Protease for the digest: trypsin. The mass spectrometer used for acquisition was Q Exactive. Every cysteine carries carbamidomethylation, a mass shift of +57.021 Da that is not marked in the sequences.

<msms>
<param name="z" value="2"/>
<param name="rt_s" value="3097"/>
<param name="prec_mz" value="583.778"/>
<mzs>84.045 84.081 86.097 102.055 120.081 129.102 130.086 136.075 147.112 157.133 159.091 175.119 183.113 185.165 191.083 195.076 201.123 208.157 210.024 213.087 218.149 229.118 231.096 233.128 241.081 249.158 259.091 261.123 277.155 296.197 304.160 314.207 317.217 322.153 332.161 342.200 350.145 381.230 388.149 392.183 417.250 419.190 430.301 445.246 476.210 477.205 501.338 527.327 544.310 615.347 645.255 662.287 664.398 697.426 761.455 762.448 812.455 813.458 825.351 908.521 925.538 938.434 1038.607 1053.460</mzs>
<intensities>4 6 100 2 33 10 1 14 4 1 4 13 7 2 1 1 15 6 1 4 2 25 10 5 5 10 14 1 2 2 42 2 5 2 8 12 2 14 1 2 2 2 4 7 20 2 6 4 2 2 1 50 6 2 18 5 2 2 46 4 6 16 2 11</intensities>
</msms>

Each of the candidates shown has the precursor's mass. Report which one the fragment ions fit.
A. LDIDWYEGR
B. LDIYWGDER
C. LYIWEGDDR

LDIYWGDER, choice B. Ion matches (b and y): 6 for A, 10 for B and 3 for C.

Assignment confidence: 99%
Peaks accounted for:
* 86.097 = immonium L/I
* 662.287 = y5
* 825.351 = y6
* 304.160 = y2
* 229.118 = b2
* 476.210 = y4
* 938.434 = y7
* 201.123 = a2
* 136.075 = immonium Y
* 175.119 = y1
* 342.200 = b3
* 1053.460 = y8
* 249.158 = internal-IY-CO
* 159.091 = immonium W
* 84.045 = immonium E-H2O
* 102.055 = immonium E
* 314.207 = a3
* 277.155 = internal-IY
* 419.190 = y3
* 392.183 = internal-DIY
* 645.255 = y5-NH3
Further peaks fit a co-eluting peptide: EEFPYAIVAK, 2+, precursor 583.81. Ions: y1 147.112, y2 218.149, b2 259.091, y3 317.217, y4 430.301, y5 501.338, y6 664.398, y7 761.455, y8 908.521